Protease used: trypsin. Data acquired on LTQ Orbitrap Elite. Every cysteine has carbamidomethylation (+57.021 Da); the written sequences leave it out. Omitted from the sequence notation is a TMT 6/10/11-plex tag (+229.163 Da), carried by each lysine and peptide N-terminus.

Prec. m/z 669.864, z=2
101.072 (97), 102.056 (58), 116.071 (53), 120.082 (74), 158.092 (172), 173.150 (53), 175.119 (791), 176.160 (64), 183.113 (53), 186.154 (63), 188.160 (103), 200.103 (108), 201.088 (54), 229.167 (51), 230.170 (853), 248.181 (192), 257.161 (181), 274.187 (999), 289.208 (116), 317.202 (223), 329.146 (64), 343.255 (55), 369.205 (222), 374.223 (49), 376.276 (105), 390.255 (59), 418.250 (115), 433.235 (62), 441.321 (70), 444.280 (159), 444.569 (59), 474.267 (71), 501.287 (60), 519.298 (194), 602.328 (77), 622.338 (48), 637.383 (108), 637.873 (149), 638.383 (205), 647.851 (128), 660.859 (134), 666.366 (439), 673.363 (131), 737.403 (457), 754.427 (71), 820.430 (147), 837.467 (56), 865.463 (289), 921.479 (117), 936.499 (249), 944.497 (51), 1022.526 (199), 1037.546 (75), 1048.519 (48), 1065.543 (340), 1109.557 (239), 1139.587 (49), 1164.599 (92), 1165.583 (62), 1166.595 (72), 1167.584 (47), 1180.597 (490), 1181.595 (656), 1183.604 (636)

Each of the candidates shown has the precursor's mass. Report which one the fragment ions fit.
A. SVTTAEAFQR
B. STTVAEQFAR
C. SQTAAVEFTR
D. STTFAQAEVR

D. Ion matches (b and y): 4 for A, 8 for B, 4 for C and 16 for D.

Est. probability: 99%
Peak assignments:
y1+: 175.119
y2+: 274.187
y4+: 474.267
y5+: 602.328
y6+: 673.363
y7+: 820.430
y8+: 921.479
y9+: 1022.526
b1+: 317.202
b2+: 418.250
b3+: 519.298
b4+: 666.366
b5+: 737.403
b6+: 865.463
b7+: 936.499
b8+: 1065.543
y1-NH3+: 158.092
y2-NH3+: 257.161
b3-H2O+: 501.287
b8-NH3+: 1048.519
a1+: 289.208
a2+: 390.255
a6+: 837.467
a8+: 1037.546
precursor-H2O++: 660.859
internal AQ: 200.103
internal AE: 201.088
internal QAE: 329.146
immonium Q: 101.072
immonium E: 102.056
immonium F: 120.082
intact tag: 230.170